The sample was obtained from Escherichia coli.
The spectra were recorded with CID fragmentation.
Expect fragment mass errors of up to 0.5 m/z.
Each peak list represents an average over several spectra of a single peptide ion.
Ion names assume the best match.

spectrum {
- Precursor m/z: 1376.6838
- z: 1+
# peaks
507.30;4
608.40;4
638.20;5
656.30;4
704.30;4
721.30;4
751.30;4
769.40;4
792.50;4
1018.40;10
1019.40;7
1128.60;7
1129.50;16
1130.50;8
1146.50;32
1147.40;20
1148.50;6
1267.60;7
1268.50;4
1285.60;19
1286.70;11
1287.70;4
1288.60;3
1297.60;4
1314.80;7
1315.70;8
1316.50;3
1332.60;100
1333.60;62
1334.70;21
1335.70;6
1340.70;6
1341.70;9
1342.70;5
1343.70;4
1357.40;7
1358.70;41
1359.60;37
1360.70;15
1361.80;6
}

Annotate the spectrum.
y9 1018.40
y10 1146.50
y10-17 1129.50
prec-18 1358.70
y9+i 1019.40
y10-17+i 1130.50
y10+i 1147.40

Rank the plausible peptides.
TEQILALTGC[+57.0215]DR (prob. 0.99)